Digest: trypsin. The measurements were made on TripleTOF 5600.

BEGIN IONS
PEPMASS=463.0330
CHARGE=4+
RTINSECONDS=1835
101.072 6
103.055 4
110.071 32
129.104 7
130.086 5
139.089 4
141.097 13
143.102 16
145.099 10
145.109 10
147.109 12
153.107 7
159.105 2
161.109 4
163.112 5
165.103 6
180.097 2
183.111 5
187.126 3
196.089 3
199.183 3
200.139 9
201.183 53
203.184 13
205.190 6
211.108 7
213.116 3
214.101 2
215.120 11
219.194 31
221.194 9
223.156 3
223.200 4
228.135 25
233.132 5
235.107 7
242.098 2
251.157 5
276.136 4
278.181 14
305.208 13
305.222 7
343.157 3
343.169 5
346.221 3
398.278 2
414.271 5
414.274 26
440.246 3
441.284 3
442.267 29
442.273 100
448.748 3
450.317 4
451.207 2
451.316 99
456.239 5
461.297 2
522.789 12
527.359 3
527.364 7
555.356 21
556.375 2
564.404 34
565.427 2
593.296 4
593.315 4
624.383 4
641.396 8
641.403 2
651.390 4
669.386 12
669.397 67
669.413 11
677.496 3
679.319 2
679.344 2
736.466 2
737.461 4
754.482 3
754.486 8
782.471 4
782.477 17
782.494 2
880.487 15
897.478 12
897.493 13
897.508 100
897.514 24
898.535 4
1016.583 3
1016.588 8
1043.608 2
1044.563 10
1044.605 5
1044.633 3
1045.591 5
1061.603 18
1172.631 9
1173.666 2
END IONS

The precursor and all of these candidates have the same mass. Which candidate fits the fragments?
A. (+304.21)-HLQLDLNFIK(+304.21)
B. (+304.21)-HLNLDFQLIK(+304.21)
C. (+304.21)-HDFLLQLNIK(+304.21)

The peptide is (+304.21)-HLNLDFQLIK(+304.21) (B).

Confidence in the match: almost certain, 99%
Fragment ions:
451.316  y1
564.404  y2
677.496  y3
442.273  b1
555.356  b2
278.181  b2²⁺
669.397  b3
782.477  b4
897.508  b5
1044.563  b6
522.789  b6²⁺
1172.631  b7
651.390  b3-H2O
880.487  b5-NH3
440.246  b5-H2O²⁺
414.274  a1
527.359  a2
641.403  a3
754.486  a4
1016.583  a6
200.139  internal LN-CO
228.135  internal LN
276.136  internal FQ
101.072  imm(Q)
110.071  imm(H)